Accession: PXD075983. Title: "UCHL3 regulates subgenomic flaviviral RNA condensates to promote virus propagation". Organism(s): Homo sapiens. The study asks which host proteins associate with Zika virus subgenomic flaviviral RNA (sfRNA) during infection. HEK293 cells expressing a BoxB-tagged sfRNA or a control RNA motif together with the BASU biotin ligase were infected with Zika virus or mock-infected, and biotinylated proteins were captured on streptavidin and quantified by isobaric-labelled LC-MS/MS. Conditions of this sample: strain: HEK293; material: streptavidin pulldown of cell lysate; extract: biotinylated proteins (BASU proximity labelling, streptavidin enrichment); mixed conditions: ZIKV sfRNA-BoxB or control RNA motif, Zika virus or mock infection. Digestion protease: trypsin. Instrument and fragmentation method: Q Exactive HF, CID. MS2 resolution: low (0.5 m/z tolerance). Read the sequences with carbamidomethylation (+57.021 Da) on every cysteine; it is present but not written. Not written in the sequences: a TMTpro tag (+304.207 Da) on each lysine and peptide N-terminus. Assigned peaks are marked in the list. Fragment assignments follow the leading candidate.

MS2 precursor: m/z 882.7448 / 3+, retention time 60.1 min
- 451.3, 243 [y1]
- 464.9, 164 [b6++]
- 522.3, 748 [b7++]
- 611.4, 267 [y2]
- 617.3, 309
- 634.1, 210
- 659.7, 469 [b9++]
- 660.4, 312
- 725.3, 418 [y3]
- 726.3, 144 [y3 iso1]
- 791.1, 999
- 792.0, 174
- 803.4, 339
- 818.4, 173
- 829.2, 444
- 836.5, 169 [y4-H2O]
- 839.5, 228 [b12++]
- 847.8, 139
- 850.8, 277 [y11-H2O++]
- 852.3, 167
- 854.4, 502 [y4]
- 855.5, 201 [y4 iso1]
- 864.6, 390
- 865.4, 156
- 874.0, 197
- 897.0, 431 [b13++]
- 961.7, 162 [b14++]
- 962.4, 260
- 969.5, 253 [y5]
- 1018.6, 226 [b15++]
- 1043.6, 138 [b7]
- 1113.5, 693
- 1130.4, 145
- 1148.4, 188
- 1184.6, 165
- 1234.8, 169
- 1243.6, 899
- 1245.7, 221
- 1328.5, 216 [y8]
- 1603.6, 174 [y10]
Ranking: {"RGPALEDCDCAQDENCK": "secure"}
Mods: only the fixed ones | Formula: C93[13C]14H174N28[15N]4O39S3 | Matched intensity: 45% | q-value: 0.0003 | Measured neutral mass: 2645.213 Da | Order not shown by the fragments: R1-E6, C8-D9, C10-Q12